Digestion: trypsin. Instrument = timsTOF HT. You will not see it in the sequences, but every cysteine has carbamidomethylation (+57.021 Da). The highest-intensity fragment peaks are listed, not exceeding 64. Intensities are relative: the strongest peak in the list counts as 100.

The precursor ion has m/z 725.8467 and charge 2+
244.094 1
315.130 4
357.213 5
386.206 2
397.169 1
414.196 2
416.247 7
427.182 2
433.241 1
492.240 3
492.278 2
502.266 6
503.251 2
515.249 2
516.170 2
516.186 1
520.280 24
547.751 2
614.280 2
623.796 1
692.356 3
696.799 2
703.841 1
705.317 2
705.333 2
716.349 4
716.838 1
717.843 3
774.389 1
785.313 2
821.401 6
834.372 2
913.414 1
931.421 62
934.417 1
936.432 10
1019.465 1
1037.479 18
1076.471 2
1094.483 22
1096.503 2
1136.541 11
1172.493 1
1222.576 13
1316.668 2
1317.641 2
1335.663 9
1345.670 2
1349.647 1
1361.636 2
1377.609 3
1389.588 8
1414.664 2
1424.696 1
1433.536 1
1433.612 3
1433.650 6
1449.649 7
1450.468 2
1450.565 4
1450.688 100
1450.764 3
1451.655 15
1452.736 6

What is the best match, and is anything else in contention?
DLKYPECEPATK
Chance of being right: 99%

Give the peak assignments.
357.213 [b3], 416.247 [y4], 502.266 [b4-18], 503.251 [b4-17], 520.280 [b4], 547.751 [y9^2+], 705.317 [y6], 716.838 [precursor-18^2+], 834.372 [y7], 913.414 [y8-18], 931.421 [y8], 1076.471 [y9-18], 1094.483 [y9], 1222.576 [y10], 1317.641 [y11-18], 1335.663 [y11], 1450.688 [precursor]

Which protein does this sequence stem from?
OmpA family protein (D1631_16060, A0A3M7TM44), residues 455 to 466 (not unique: other genes encoding it, 1).

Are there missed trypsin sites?
Yes, 1; the enzyme did not cut after K3.